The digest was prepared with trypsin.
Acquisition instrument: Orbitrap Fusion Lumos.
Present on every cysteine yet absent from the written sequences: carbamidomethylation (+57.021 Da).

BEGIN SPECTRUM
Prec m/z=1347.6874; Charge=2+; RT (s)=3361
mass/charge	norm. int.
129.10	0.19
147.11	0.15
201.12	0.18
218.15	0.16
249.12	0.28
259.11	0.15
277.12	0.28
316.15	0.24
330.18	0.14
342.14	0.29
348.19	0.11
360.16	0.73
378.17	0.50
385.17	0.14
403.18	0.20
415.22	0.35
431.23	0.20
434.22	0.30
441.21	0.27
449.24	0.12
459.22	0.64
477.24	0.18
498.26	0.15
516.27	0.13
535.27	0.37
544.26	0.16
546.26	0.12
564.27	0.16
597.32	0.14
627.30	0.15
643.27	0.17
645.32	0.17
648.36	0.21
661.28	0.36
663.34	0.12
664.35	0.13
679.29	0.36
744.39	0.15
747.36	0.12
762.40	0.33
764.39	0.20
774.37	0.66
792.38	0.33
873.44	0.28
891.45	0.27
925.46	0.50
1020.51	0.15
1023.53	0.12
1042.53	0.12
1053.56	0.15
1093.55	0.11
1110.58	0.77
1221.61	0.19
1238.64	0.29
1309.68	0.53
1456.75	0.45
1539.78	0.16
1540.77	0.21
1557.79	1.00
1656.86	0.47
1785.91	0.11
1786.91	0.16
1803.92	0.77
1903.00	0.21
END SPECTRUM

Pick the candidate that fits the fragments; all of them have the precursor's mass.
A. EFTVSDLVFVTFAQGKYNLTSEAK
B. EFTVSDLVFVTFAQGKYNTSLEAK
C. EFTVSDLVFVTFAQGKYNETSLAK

A

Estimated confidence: almost certain
Peaks accounted for: 129.10 (y1-H2O), 147.11 (y1), 201.12 (y2-NH3), 218.15 (y2), 249.12 (a2), 259.11 (b2-H2O), 277.12 (b2), 316.15 (int SDL), 330.18 (int FTV-H2O), 348.19 (int FTV), 360.16 (b3-H2O), 378.17 (b3), 403.18 (int TVSD), 415.22 (int VSDL), 434.22 (y4), 449.24 (a4), 459.22 (b4-H2O), 477.24 (b4), 535.27 (y5), 546.26 (b5-H2O), 564.27 (b5), 648.36 (y6), 661.28 (b6-H2O), 679.29 (b6), 744.39 (y7-H2O), 762.40 (y7), 764.39 (a7), 774.37 (b7-H2O), 792.38 (b7), 873.44 (b8-H2O), 891.45 (b8), 925.46 (y8), 1020.51 (b9-H2O), 1053.56 (y9), 1093.55 (y10-NH3), 1110.58 (y10), 1221.61 (y11-NH3), 1238.64 (b11), 1309.68 (y12), 1456.75 (b13), 1539.78 (y14-H2O), 1540.77 (y14-NH3), 1557.79 (y14), 1656.86 (y15), 1785.91 (y16-H2O), 1786.91 (y16-NH3), 1803.92 (y16), 1903.00 (y17)